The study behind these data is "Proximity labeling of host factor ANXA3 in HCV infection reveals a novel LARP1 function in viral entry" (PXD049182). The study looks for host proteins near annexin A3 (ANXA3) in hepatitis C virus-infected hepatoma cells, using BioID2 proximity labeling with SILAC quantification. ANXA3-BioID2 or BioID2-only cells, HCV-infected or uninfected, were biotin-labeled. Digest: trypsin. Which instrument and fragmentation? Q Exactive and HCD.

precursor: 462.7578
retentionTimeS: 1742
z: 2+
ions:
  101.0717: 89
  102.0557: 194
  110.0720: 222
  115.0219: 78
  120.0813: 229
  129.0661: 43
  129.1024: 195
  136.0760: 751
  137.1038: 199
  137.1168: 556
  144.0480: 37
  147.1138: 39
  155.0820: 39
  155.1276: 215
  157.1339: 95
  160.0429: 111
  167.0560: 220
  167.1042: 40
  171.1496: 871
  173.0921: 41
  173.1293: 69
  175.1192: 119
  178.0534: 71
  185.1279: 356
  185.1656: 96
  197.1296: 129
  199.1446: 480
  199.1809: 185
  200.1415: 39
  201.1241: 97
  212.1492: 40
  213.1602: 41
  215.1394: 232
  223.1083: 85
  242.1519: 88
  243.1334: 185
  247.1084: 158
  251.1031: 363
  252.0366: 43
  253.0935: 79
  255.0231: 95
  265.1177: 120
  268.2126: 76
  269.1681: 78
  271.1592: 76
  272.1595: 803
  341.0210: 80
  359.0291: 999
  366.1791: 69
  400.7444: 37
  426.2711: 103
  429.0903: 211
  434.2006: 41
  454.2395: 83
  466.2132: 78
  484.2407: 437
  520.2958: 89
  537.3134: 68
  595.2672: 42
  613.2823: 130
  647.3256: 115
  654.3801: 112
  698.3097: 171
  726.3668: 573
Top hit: VVLEPDSR[Label:13C(6)15N(4)] (near certain, 99%)
PTMs: a heavy SILAC label on R8
Formula: C33[13C]6H67N7[15N]4O14
Calculated monoisotopic mass: 923.4952 Da
Matched intensity: 33%
Bonds covered: 5 of 7
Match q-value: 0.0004
Fragment assignments:
E immonium: 102.06
a2: 171.15
y1: 185.13
b2: 199.14
y2: 272.16
p-NH3(2+): 454.24
y4: 484.24
y5-H2O: 595.27
y5: 613.28
y6: 726.37